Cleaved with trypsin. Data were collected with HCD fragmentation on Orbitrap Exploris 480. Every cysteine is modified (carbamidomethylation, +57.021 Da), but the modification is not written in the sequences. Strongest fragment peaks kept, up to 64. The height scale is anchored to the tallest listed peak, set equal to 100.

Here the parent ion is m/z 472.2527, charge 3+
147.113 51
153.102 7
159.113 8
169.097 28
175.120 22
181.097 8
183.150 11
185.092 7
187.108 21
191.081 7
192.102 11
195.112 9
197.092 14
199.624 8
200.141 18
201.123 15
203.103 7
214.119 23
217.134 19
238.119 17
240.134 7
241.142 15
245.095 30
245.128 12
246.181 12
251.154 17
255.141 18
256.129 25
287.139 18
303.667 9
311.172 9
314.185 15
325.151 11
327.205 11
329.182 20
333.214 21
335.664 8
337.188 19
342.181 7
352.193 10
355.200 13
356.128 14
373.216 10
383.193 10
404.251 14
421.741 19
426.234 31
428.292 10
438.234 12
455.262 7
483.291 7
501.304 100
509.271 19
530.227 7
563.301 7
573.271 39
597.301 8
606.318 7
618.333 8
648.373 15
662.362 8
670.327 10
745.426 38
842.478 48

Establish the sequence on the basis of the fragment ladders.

Since the precursor at m/z 472.2527 has charge 3+, its neutral mass is 1413.736 Da.

Stepping through the y ions from the C-terminus, beginning from water plus a proton (19.018):
y1 147.113: +128.095 = K
y2 246.181: +99.068 = V
y3 333.214: +87.033 = S
y4 404.251: +71.037 = A
y5 501.304: +97.053 = P
y6 648.373: +147.069 = F
y7 745.426: +97.053 = P
y8 842.478: +97.052 = P
From the last y ion to the intact peptide (MH+): 572.27 = an unresolved gap

b series from the N-terminal end, starting value H+ (1.007):
b2 200.141: +199.134 = a mass that would fit A + K
b3 329.182: +129.041 = E
b4 426.234: +97.052 = P
b5 573.271: +147.037 = M(+15.99)
b6 670.327: +97.056 = P

Result: <199.134>EPM[Oxidation]PPFPASVK, incomplete where a mass is shown.

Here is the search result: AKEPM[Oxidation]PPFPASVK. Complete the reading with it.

AK weighs 199.132, for the gap of 199.134.
Calculated mass 1413.733 Da; observed 1413.736 Da.

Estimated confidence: very strong
Annotated peaks: 147.113 [y1], 159.113 [internal SV-CO], 169.097 [internal PA], 187.108 [internal SV], 195.112 [internal PP], 200.141 [b2], 217.134 [internal PF-CO], 238.119 [internal PAS-H2O], 245.095 [internal PM[Oxidation]], 245.128 [internal PF], 246.181 [y2], 251.154 [y5++], 256.129 [internal PAS], 287.139 [b5++], 311.172 [b3-H2O], 329.182 [b3], 333.214 [y3], 335.664 [b6++], 337.188 [internal KEP-H2O], 342.181 [internal PPF], 355.200 [internal KEP], 373.216 [y7++], 404.251 [y4], 421.741 [y8++], 426.234 [b4], 483.291 [y5-H2O], 501.304 [y5], 509.271 [b5-CH4SO], 573.271 [b5], 597.301 [internal PPFPAS], 648.373 [y6], 670.327 [b6], 745.426 [y7], 842.478 [y8]